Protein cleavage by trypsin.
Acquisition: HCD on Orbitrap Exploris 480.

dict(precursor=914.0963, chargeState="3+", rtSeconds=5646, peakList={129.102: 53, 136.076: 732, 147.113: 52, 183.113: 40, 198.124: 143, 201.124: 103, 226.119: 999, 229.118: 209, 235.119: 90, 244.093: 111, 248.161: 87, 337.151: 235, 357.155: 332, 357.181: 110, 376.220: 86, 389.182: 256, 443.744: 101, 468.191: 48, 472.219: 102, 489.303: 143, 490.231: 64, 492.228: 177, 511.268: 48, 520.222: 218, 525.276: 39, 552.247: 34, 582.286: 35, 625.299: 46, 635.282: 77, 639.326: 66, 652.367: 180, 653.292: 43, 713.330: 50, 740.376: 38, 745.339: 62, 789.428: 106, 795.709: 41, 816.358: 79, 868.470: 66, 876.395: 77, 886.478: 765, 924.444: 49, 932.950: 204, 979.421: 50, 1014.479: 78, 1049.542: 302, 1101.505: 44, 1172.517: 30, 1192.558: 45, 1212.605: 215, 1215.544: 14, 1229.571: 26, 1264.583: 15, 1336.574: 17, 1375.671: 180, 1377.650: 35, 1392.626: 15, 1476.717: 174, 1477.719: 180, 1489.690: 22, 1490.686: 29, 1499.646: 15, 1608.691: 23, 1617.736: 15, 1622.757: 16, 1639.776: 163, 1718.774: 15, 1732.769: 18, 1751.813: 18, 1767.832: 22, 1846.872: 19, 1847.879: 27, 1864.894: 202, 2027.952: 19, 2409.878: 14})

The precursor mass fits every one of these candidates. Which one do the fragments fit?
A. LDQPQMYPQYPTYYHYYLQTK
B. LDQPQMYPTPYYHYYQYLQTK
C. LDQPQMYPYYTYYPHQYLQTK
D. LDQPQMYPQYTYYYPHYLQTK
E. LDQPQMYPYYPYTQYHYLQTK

Which one? D, LDQPQMYPQYTYYYPHYLQTK.

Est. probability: 99%
Peak assignments: 226.119: int. QP | 886.478: y7 | 136.076: Imm-Y | 1049.542: y8 | 389.182: int. YPQ | 520.222: int. PQMY | 1212.605: y9 | 229.118: b2 | 932.950: y14^2 | 1864.894: y14 | 1477.719: y11+i | 1375.671: y10 | 652.367: y5 | 1476.717: y11 | 1639.776: y12 | 489.303: y4 | 198.124: int. QP-CO | 244.093: int. DQ | 357.181: b3 | 789.428: y6 | 201.124: a2 | 443.744: y7^2 | 235.119: int. PH | 248.161: y2 | 376.220: y3 | 816.358: int. PQYTYY | 1014.479: y15^2 | 876.395: b7 | 639.326: int. PHYLQ | 868.470: y7-H2O | 490.231: int. PQYT | 745.339: int. PQMYPQ | 129.102: y1-H2O | 147.113: y1 | 713.330: b6 | 924.444: y14-NH3^2 | 511.268: int. PHYL | 1192.558: y18^2 | 1101.505: b9 | 653.292: int. PQYTY | 525.276: y8^2 | 740.376: int. PHYLQT | 582.286: b5 | 552.247: int. YPQY | 1847.879: y14-NH3 | 1767.832: y13 | 1846.872: y14-H2O | 2027.952: y15 | 1622.757: y12-NH3